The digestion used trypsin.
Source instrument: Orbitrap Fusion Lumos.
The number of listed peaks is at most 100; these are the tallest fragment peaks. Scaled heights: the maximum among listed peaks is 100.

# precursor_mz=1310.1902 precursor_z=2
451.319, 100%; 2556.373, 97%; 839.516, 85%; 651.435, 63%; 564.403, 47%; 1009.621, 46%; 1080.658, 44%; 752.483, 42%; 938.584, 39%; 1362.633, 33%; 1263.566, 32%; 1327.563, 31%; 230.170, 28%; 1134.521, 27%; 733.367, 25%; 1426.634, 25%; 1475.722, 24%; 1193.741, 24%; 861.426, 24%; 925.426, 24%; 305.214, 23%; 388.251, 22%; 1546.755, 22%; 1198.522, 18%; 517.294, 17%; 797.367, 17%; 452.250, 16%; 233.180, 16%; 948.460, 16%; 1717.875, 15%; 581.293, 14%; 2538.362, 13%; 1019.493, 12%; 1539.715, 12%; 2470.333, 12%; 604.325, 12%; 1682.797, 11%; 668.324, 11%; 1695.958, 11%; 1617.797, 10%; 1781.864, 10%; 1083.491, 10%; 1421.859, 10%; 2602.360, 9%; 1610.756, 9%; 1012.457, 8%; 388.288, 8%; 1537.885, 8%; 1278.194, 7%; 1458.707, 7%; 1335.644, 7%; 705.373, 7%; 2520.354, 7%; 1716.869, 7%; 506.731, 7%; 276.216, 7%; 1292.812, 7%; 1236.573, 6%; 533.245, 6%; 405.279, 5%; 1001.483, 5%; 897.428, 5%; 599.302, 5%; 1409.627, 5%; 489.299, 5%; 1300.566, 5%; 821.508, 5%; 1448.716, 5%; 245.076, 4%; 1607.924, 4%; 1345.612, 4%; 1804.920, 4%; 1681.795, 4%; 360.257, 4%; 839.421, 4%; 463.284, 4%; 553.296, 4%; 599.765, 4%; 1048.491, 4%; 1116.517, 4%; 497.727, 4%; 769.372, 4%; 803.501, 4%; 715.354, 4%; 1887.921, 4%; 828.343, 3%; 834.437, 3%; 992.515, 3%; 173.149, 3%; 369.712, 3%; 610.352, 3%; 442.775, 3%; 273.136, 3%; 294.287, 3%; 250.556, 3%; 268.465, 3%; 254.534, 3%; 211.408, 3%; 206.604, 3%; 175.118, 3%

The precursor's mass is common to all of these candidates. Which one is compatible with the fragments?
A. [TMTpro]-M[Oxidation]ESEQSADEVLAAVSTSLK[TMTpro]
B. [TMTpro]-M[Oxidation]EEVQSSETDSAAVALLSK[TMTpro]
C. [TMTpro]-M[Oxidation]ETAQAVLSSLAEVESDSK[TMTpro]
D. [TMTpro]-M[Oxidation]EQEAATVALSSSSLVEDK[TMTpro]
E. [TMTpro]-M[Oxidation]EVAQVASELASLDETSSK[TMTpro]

Choice A ([TMTpro]-M[Oxidation]ESEQSADEVLAAVSTSLK[TMTpro]).

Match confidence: confident, 99%
Peak labels:
245.076 → int DE
305.214 → cleaved tag
451.319 → y1
452.250 → b1
517.294 → b2-CH4SO
553.296 → a2
564.403 → y2
581.293 → b2
604.325 → b3-CH4SO
651.435 → y3
668.324 → b3
733.367 → b4-CH4SO
752.483 → y4
769.372 → a4
797.367 → b4
821.508 → y5-H2O
839.516 → y5
861.426 → b5-CH4SO
897.428 → a5
925.426 → b5
938.584 → y6
948.460 → b6-CH4SO
1009.621 → y7
1012.457 → b6
1019.493 → b7-CH4SO
1080.658 → y8
1083.491 → b7
1134.521 → b8-CH4SO
1193.741 → y9
1198.522 → b8
1263.566 → b9-CH4SO
1278.194 → precursor-CH4SO²⁺
1292.812 → y10
1327.563 → b9
1362.633 → b10-CH4SO
1421.859 → y11
1426.634 → b10
1475.722 → b11-CH4SO
1539.715 → b11
1546.755 → b12-CH4SO
1607.924 → y13
1610.756 → b12
1617.797 → b13-CH4SO
1681.795 → b13
1716.869 → b14-CH4SO